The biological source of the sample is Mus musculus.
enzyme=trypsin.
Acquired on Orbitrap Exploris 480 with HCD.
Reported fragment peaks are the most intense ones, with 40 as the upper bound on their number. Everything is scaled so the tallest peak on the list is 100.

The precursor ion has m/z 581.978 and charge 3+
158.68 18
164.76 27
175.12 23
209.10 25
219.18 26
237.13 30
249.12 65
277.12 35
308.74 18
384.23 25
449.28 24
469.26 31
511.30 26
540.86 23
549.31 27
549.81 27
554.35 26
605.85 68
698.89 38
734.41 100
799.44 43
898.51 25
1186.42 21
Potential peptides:
* FEAWLAEVEGRLPAR, 0.90
PTMs: none; Elemental formula: C80H122N22O22; Share of listed intensity explained: 50%; From protein: Formin-binding protein 1 (Fnbp1, Q80TY0); Location: 474-488; Organism: Mus musculus; Neutral mass: 1742.912 Da
Fragment matches: y_1 (175.12), a_2 (249.12), b_2 (277.12), y_10++ (549.31), y_10++ M+1 (549.81), y_11++ (605.85), y_12++ (698.89), y_13++ (734.41)